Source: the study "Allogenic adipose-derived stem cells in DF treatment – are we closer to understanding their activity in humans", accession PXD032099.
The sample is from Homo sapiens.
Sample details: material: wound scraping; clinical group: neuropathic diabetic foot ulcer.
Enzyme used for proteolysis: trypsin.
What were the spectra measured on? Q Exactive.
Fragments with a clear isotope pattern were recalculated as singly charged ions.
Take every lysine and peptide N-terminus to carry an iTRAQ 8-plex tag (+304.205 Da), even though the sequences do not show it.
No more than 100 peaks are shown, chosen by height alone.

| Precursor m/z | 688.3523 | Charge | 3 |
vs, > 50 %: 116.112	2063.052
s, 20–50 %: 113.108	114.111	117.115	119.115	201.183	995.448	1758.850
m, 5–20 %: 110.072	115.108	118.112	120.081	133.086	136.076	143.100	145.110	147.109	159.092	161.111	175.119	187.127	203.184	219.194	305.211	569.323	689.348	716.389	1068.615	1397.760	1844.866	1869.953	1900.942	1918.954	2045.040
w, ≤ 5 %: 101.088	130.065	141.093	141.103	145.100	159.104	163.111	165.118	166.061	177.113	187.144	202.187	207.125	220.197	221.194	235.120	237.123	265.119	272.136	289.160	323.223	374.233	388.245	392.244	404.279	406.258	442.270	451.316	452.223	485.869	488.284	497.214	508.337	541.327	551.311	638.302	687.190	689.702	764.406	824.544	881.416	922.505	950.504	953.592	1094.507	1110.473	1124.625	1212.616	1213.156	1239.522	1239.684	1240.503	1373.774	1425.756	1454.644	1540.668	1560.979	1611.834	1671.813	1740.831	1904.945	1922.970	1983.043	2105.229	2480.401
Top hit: SKEDGGGWWYNR (0.99)
Mods: only the fixed ones
Chemical formula: C79[13C]14H135N25[15N]2O26
Calculated mass: 2062.0482 Da
Precursor mass error: -6.4 ppm
Bonds covered: 9 of 11
Species: Homo sapiens
Observed mass: 2062.035 Da
Termini: one end was not made by the enzyme
Order not shown by the fragments: none
What each peak is: 175.119 y_1 | 289.160 y_2 | 452.223 y_3 | 638.302 y_4 | 995.448 y_8 | 1110.473 y_9 | 1239.522 y_10 | 1671.813 y_11 | 392.244 b_1 | 824.544 b_2 | 953.592 b_3 | 1068.615 b_4 | 1239.684 b_7 | 1425.756 b_8 | 1611.834 b_9 | 272.136 y_2-NH3 | 1397.760 a_8 | 2063.052 parent | 136.076 imm. Y | 159.092 imm. W | 305.211 intact tag | 113.108 reporter ion | 114.111 reporter ion | 115.108 reporter ion | 116.112 reporter ion | 117.115 reporter ion | 118.112 reporter ion | 119.115 reporter ion